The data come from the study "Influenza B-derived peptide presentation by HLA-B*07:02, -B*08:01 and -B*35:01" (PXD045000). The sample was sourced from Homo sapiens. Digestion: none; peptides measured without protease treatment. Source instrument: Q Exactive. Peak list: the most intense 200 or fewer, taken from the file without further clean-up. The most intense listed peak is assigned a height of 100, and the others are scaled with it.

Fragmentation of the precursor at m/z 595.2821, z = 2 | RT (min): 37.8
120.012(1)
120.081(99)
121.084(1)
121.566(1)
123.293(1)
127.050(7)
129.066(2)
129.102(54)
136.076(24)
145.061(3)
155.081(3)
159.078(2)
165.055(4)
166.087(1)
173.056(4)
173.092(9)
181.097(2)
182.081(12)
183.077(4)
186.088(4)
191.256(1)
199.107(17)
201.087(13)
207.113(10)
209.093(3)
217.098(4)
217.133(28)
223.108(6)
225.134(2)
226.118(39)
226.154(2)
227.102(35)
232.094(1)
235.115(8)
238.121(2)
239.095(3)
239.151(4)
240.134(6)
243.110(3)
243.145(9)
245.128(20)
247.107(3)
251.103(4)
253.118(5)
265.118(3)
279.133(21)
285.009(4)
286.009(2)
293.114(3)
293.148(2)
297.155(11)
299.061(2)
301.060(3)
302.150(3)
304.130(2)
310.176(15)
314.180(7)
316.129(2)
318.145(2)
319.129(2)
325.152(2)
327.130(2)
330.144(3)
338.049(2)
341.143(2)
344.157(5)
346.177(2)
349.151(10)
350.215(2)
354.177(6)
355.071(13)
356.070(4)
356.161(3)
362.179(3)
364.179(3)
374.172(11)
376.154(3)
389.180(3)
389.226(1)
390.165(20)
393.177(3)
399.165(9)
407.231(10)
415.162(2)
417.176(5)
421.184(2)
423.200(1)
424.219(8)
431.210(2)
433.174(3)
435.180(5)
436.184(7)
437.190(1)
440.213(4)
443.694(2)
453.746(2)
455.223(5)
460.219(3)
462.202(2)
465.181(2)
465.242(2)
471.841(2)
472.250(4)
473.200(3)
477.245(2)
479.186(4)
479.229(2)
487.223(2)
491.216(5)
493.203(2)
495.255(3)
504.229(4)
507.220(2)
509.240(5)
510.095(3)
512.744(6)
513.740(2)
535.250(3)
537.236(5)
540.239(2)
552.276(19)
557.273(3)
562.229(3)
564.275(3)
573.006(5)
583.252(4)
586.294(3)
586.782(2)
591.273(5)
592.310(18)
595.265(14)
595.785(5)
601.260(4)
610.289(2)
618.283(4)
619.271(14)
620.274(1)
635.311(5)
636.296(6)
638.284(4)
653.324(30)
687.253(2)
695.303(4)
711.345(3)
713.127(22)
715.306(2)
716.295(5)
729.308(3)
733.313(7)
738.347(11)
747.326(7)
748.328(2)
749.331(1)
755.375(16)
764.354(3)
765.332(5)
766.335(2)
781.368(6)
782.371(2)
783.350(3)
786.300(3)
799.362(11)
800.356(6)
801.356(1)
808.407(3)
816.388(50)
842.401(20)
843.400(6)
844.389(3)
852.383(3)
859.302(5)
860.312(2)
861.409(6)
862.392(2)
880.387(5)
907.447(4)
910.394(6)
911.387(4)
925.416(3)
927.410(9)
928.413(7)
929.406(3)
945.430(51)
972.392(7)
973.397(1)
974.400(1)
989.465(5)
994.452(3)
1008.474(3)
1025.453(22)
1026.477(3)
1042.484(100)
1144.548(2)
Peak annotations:
| m/z | ion |
|---|---|
| 182.081 | y1 |
| 310.176 | y2 |
| 424.219 | y3 |
| 495.255 | y4 |
| 552.276 | y5 |
| 653.324 | y6 |
| 816.388 | y7 |
| 945.430 | y8 |
| 1042.484 | y9 |
| 245.128 | b2 |
| 374.172 | b3 |
| 537.236 | b4 |
| 638.284 | b5 |
| 695.303 | b6 |
| 880.387 | b8 |
| 1008.474 | b9 |
| 293.148 | y2-NH3 |
| 477.245 | y4-H2O |
| 535.250 | y5-NH3 |
| 635.311 | y6-H2O |
| 636.296 | y6-NH3 |
| 799.362 | y7-NH3 |
| 1025.453 | y9-NH3 |
| 512.744 | y9-H2O(2+) |
| 356.161 | b3-H2O |
| 217.133 | a2 |
| 346.177 | a3 |
| 509.240 | a4 |
| 610.289 | a5 |
| 852.383 | a8 |
| 129.066 | internal GA |
| 159.078 | internal TG |
| 186.088 | internal AN |
| 199.107 | internal PE-CO |
| 209.093 | internal PE-H2O |
| 227.102 | internal PE |
| 243.110 | internal GAN |
| 243.145 | internal NK |
| 247.107 | internal YT-H2O |
| 265.118 | internal YT |
| 293.114 | internal EY |
| 314.180 | internal ANK |
| 344.157 | internal TGAN |
| 390.165 | internal PEY |
| 393.177 | internal YTGA |
| 491.216 | internal PEYT |
| 619.271 | internal PEYTGA |
| 120.081 | Imm-F |
| 136.076 | Imm-Y |
| 121.084 | Imm-F+i |
| 620.274 | internal PEYTGA+i |
Ranked matches:
* FPEYTGANKY, 99%
Mods: none; Calculated mass: 1188.5451 Da; Precursor error: +3.8 ppm; Protein match: Guanine nucleotide-binding protein G(i) subunit alpha-2 (GNAI2, P04899); Taxon: Homo sapiens